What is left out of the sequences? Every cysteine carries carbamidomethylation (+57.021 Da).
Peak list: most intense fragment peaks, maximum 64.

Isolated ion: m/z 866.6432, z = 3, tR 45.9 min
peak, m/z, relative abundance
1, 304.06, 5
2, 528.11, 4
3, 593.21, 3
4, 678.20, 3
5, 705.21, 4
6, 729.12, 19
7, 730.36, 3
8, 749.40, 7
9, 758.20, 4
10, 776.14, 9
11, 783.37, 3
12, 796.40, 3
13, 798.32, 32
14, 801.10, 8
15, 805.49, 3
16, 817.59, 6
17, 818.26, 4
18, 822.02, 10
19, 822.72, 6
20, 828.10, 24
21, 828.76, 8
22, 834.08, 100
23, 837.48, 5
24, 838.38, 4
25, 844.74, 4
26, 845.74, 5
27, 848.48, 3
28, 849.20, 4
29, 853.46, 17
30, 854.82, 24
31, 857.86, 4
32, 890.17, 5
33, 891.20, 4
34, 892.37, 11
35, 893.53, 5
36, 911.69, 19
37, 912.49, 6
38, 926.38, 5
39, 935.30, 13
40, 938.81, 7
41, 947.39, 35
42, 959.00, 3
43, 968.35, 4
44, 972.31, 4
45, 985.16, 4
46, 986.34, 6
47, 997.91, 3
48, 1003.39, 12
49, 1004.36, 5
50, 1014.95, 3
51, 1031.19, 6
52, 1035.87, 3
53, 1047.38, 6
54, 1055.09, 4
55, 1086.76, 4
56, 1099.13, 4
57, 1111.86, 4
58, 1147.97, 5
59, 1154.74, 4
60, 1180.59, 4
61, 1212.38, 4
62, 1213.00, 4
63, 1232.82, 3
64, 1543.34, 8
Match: EMDESLANLS(+79.97)EDEYYS(+79.97)EEER
Conf.: 85%
Not ruled out: EMDESLANLS(+79.97)EDEYY(+79.97)SEEER 10%
These differ only in where the modification sits.
Modifications: phosphorylation on S10 and phosphorylation on S16; Chemical formula: C100H150N24O51P2S; Calculated monoisotopic mass: 2596.9078 Da; Backbone bonds with an ion: 11 of 19; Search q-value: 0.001; From protein: Lysine-specific histone demethylase 1A (Kdm1a, Q6ZQ88); Residues: 123-142
Peaks accounted for for the leading candidate:
834.08	p-H3PO4^3+
947.39	y14^2+
798.32	y11^2+
854.82	y12^2+
729.12	y5
911.69	y13^2+
853.46	b14^2+
935.30	b15^2+
1003.39	b9
892.37	y6
776.14	b7
1543.34	b13
749.40	y11-H3PO4^2+
1047.38	y16^2+
986.34	b9-NH3
893.53	y6 13C
890.17	b8
1147.97	b18^2+
1004.36	b9 13C
304.06	y2
1111.86	y17^2+
528.11	y7^2+
758.20	b7-H2O
1212.38	b19^2+
705.21	b6

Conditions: Sample from Mus musculus. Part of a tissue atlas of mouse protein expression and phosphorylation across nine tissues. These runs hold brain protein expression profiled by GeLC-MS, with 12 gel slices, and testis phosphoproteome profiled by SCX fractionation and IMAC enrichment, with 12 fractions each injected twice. The sample: run type: fraction series; material: testis; extract: phosphopeptides, SCX-IMAC enrichment; fraction: 2. Digestion protease: trypsin. Setup: LTQ Orbitrap, CID. Fragments were measured at unit resolution, so match them within 0.5 m/z.